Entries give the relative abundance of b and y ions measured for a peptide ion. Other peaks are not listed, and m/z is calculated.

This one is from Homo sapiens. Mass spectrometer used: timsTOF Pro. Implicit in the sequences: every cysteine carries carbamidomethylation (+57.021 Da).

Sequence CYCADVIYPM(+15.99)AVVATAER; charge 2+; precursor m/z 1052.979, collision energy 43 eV
304.1616 61 y(2)
324.1013 54 b(2)
375.1987 19 y(3)
476.2463 32 y(4)
484.1319 23 b(3)
547.2834 31 y(5)
555.1690 23 b(4)
646.3519 55 y(6)
670.1960 48 b(5)
745.4203 31 y(7)
769.2644 100 b(6)
816.4574 22 y(8)
882.3484 25 b(7)
1045.4117 31 b(8)
1060.5455 15 y(10)
1223.6089 11 y(11)
1289.4999 19 b(10)
1336.6930 30 y(12)

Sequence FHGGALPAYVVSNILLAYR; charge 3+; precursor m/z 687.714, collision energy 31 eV
338.1823 19 y(2)
342.1561 49 b(3)
399.1775 23 b(4)
409.2194 44 y(3)
457.7296 65 b(9)^2
470.2146 38 b(5)
507.2638 48 b(10)^2
522.3035 42 y(4)
556.7980 36 b(11)^2
583.2987 20 b(6)
635.3875 53 y(5)
713.8775 51 b(14)^2
748.4716 68 y(6)
751.3886 52 b(8)
862.4802 100 b(17)^2
862.5145 19 y(7)
914.4519 11 b(9)
949.5466 29 y(8)
1013.5203 21 b(10)
1048.6150 9 y(9)

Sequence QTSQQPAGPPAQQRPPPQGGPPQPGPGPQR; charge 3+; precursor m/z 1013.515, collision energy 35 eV
445.2041 32 b(4)
554.3045 100 y(5)
573.2627 78 b(5)
670.3155 29 b(6)
708.3787 33 y(7)
741.3526 99 b(7)
782.4050 100 y(16)^2
798.3741 18 b(8)
947.9796 62 b(18)^2
988.5141 62 y(19)^2
1005.0010 95 b(20)^2
1063.5167 41 b(11)
1121.0854 96 y(22)^2
1149.5962 64 y(23)^2
1233.6411 70 y(25)^2

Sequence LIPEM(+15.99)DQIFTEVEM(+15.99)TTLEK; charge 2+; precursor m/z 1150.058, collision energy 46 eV
227.1754 88 b(2)
276.1554 89 y(2)
453.2708 86 b(4)
490.2871 61 y(4)
591.3348 54 y(5)
600.3062 82 b(5)
738.3702 28 y(6)
843.3917 53 b(7)
867.4128 100 y(7)
956.4758 55 b(8)
966.4812 49 y(8)
1196.5715 38 y(10)
1343.6399 14 y(11)

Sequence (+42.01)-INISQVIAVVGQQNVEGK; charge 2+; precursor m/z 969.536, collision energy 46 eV
270.1448 43 b(2)
333.1768 60 y(3)
383.2289 90 b(3)
432.2453 29 y(4)
470.2609 56 b(4)
546.2882 62 y(5)
598.3195 100 b(5)
674.3468 40 y(6)
697.3879 90 b(6)
802.4053 75 y(7)
810.4720 58 b(7)
859.4268 79 y(8)
881.5091 40 b(8)
958.4952 56 y(9)
980.5775 11 b(9)
1057.5636 32 y(10)
1079.6459 44 b(10)
1128.6007 48 y(11)
1241.6848 37 y(12)
1340.7533 18 y(13)
1468.8118 17 y(14)
1555.8439 20 y(15)

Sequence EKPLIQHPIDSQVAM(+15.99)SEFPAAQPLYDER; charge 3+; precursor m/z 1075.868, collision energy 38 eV
419.1885 23 y(3)
528.8137 86 b(9)^2
582.2518 49 y(4)
586.3271 93 b(10)^2
778.9252 11 b(14)^2
792.3887 45 y(6)
846.4832 25 b(7)
852.4429 67 b(15)^2
920.4327 82 y(16)^2
920.4472 64 y(7)
943.5359 69 b(8)
991.4843 100 y(8)
1034.0144 77 b(18)^2
1062.5215 25 y(9)
1085.4915 53 y(19)^2
1118.0593 66 b(20)^2
1153.5779 23 b(21)^2
1159.5742 26 y(10)
1217.6072 82 b(22)^2
1259.0894 31 y(22)^2
1266.1335 75 b(23)^2
1435.6852 23 y(12)
1484.7291 61 y(26)^2

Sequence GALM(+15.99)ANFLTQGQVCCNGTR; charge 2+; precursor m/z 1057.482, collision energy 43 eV
242.1499 66 b(3)
389.1853 75 b(4)
460.2224 66 b(5)
574.2654 100 b(6)
607.2617 61 y(5)
767.2923 46 y(6)
834.4178 51 b(8)
866.3607 47 y(7)
1051.4408 28 y(9)
1063.5240 27 b(10)
1280.5470 82 y(11)
1393.6311 12 y(12)

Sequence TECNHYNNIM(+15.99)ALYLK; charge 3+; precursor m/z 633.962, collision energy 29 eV
231.0975 39 b(2)
260.1969 37 y(2)
391.1282 20 b(3)
403.1503 32 b(6)^2
423.2602 100 y(3)
434.2541 27 y(7)^2
460.1718 47 b(7)^2
491.2755 18 y(8)^2
505.1711 11 b(4)
517.1932 36 b(8)^2
536.3442 32 y(4)
548.2970 21 y(9)^2
573.7353 16 b(9)^2
607.3813 38 y(5)
642.2300 36 b(5)
647.2530 18 b(10)^2
682.7715 19 b(11)^2
698.3581 25 y(11)^2
739.3136 4 b(12)^2
754.4167 82 y(6)
805.2933 4 b(6)
835.3949 34 y(13)^2
867.5009 11 y(7)
899.9162 18 y(14)^2
919.3363 15 b(7)
1033.3793 18 b(8)
1146.4633 18 b(9)
1258.6500 17 y(10)

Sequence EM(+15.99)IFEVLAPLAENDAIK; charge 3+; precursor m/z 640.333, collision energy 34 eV
260.1969 45 y(2)
277.0853 82 b(2)
331.2340 52 y(3)
390.1693 48 b(3)
437.2375 20 y(8)^2
446.2609 62 y(4)
485.7638 65 y(9)^2
537.2377 54 b(4)
560.3038 52 y(5)
627.3586 44 y(12)^2
666.2803 45 b(5)
689.3464 39 y(6)
760.3835 100 y(7)
765.3488 38 b(6)
873.4677 30 y(8)
878.4328 14 b(7)
970.5204 45 y(9)
1041.5575 48 y(10)
1154.6416 34 y(11)

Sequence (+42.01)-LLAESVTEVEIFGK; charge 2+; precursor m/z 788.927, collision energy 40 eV
269.1860 100 b(2)
340.2231 40 b(3)
351.2027 62 y(3)
464.2867 52 y(4)
469.2657 53 b(4)
556.2977 44 b(5)
593.3293 56 y(5)
655.3661 33 b(6)
692.3978 39 y(6)
756.4138 31 b(7)
821.4404 26 y(7)
885.4564 30 b(8)
922.4880 48 y(8)
984.5248 32 b(9)
1021.5565 51 y(9)
1108.5885 52 y(10)
1237.6311 33 y(11)
1308.6682 8 y(12)
1421.7522 7 y(13)